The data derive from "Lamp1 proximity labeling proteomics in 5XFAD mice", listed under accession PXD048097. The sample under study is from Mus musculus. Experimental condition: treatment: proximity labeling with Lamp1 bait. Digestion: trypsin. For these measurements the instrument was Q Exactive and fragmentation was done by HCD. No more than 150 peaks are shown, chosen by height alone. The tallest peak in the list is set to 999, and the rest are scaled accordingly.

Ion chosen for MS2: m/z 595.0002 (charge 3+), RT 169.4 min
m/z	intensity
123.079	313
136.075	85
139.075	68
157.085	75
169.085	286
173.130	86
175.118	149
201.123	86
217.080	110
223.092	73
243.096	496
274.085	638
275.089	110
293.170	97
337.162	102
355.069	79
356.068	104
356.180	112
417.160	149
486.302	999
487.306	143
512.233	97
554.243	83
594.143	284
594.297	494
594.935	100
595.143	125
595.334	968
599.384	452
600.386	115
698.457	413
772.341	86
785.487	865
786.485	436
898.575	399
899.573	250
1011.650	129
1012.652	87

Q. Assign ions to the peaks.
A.
| m/z | ion |
|---|---|
| 175.118 | y_1 |
| 486.302 | y_4 |
| 599.384 | y_5 |
| 698.457 | y_6 |
| 785.487 | y_7 |
| 898.575 | y_8 |
| 1011.650 | y_9 |
| 243.096 | b_2 |
| 356.180 | b_3 |
| 772.341 | b_7 |
| 554.243 | b_5-18 |
| 173.130 | int. LS-28 |
| 201.123 | int. LS |
| 217.080 | int. SE |
| 417.160 | int. SEEA |
| 487.306 | y_4 13C |
| 600.386 | y_5 13C |
| 786.485 | y_7 13C |
| 899.573 | y_8 13C |
| 1012.652 | y_9 13C |

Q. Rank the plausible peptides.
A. [Acetyl]-AELSEEALLSVLPTIR [0.99]

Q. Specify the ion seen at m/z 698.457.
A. m/z 698.457 is identified as y_6, representing the last 6 residues (VLPTIR), charge 1+.

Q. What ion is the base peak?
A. The ion at m/z 486.302 is y_4, corresponding to the last 4 residues (PTIR), charge 1+.

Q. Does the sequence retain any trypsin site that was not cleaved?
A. No missed cleavages.

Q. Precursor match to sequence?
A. Error +0.7 ppm vs. calculated m/z 594.9998.